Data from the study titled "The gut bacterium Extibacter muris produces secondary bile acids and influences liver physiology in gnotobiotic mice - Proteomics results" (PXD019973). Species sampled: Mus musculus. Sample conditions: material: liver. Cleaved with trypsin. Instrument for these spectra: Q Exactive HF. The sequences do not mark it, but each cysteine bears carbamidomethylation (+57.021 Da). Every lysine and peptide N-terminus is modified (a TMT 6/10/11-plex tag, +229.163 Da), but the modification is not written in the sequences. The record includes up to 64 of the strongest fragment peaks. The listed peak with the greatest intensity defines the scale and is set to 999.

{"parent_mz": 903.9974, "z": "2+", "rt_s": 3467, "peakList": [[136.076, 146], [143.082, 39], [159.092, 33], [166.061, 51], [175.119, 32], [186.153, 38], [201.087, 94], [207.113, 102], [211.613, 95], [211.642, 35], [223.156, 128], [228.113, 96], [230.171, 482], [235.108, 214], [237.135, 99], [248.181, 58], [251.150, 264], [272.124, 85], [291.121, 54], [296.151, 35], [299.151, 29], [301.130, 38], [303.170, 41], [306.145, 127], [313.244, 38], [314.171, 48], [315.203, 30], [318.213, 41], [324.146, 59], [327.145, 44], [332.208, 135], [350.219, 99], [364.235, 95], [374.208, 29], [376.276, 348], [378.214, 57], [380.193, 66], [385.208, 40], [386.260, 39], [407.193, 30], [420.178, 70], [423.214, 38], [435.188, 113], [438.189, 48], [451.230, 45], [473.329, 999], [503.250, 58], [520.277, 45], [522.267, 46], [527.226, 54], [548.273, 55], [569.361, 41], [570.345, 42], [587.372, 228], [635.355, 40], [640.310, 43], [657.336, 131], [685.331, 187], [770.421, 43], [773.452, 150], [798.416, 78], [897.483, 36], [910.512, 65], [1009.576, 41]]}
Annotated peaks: -
Putative peptide: unknown